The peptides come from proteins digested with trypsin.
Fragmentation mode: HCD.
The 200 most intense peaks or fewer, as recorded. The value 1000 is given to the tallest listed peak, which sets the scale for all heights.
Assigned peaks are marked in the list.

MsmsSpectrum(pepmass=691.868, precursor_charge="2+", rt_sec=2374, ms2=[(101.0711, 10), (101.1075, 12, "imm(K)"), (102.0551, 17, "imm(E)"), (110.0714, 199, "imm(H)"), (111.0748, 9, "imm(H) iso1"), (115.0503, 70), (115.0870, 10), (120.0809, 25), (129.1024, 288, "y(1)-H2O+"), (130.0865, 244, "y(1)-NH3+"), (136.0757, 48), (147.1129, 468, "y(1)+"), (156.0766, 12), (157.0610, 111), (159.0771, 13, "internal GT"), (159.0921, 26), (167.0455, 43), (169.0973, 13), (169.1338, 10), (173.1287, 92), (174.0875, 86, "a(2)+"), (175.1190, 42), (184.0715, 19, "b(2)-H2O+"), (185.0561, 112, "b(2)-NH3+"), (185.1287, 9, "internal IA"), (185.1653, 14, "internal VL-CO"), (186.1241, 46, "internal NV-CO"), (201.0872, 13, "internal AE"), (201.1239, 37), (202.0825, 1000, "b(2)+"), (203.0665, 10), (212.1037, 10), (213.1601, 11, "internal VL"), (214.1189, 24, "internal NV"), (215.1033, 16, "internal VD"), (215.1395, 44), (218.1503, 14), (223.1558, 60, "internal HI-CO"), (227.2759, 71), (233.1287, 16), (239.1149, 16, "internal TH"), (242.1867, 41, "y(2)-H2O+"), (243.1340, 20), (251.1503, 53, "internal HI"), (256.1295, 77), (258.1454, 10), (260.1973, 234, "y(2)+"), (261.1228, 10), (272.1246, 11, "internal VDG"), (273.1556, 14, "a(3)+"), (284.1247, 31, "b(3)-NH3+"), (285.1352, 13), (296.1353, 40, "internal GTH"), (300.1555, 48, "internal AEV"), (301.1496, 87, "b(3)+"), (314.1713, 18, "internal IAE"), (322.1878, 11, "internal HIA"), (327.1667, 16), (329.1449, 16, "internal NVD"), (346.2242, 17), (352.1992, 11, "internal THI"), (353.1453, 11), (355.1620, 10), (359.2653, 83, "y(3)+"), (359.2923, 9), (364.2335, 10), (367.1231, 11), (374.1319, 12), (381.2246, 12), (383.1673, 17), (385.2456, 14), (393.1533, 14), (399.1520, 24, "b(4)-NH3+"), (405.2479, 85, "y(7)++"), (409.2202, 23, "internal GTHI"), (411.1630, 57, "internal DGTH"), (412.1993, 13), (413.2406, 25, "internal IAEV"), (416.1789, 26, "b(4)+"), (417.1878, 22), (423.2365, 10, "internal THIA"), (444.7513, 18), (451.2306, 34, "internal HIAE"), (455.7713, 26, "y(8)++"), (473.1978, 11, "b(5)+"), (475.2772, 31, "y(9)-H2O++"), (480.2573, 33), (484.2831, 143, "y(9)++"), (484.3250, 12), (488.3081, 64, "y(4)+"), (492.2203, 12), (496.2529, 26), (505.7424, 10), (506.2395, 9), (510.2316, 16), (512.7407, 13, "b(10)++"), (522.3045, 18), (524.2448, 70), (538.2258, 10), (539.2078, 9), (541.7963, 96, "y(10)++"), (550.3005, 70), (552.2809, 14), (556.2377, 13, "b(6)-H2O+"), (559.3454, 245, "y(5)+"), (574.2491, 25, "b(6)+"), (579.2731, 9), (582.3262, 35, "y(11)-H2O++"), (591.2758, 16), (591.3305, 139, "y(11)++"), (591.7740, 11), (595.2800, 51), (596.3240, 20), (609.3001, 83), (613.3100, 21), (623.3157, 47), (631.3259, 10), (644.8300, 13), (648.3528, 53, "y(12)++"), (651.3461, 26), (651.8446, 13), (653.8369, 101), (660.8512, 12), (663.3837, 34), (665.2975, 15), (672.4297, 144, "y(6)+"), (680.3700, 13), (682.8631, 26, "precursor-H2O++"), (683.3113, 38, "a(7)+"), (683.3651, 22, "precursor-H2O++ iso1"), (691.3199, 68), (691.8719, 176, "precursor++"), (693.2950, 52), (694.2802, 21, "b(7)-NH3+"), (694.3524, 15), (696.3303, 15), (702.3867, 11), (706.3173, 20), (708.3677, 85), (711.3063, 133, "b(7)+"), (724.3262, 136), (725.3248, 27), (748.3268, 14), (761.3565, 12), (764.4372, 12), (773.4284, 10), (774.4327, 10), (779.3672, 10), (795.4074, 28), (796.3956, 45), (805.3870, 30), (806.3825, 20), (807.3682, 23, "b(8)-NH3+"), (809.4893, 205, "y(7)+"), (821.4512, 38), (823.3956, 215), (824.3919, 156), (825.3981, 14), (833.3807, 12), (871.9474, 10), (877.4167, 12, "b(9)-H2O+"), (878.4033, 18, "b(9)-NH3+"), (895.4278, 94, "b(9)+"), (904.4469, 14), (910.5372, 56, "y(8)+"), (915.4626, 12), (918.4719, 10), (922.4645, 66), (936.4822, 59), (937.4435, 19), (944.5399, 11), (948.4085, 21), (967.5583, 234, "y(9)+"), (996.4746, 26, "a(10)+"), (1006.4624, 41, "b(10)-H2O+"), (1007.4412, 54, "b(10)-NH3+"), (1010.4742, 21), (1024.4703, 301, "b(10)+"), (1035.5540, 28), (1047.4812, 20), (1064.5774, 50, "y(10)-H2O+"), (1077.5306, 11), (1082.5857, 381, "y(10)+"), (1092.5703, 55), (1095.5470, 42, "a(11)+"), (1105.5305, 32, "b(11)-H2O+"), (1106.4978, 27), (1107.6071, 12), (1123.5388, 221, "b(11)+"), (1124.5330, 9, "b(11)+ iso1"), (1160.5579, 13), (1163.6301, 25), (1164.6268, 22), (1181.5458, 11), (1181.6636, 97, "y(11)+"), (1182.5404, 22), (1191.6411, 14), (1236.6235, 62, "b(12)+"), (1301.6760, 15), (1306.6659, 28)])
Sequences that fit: {"SNVDGTHIAEVLK": "high, 99%"}
PTMs: none; Elemental formula: C59H99N17O21; Share of listed intensity explained: 67%; Bond coverage: 12 of 12; Measured neutral mass: 1381.721 Da; Cleavage: one end was not made by the enzyme